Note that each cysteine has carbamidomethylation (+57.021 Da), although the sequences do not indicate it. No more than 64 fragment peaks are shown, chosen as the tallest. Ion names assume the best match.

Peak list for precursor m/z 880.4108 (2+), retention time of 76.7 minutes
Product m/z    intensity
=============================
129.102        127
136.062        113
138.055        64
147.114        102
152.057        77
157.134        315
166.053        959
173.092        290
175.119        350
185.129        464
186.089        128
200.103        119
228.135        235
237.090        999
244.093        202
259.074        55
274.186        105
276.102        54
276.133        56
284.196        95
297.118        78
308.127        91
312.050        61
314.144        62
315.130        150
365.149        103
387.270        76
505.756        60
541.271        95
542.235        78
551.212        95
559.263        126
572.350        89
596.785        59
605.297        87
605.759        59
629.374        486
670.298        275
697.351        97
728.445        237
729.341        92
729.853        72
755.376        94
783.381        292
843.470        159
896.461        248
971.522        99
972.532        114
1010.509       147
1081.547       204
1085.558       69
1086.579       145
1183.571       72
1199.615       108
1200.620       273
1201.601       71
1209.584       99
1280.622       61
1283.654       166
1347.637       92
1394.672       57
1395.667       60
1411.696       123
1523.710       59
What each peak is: 166.053 y1, 173.092 y2-64, 200.103 internal-GAA, 237.090 y2, 244.093 internal-AN(deam)G, 276.133 b2, 308.127 y3, 314.144 internal-NAQ, 315.130 internal-QAN(deam), 365.149 y4, 505.756 b8(2+), 541.271 b9(2+), 542.235 b4, 551.212 y6, 596.785 b10-17(2+), 605.297 b10(2+), 670.298 b5, 783.381 b6, 896.461 b7, 1010.509 b8, 1081.547 b9, 1209.584 b10, 1280.622 b11, 1395.667 b12, 1523.710 b14
Peptide candidates:
- FQEHQLLNAQAN(deam)GAAM(ox) 99%
Chemical formula: C74H114N22O26S | Theoretical neutral mass: 1758.7995 Da | Mass error: +4.3 ppm | From protein: Isoform b of Mitochondrial import inner membrane translocase subunit Tim9 (tin-9.1, Q17754-2) | Observed mass: 1758.807 Da

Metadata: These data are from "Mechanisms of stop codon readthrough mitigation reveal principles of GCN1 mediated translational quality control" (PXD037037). Species in the dataset: Caenorhabditis elegans and Homo sapiens. Proteins were digested with trypsin. Recorded with HCD fragmentation (instrument: Q Exactive HF).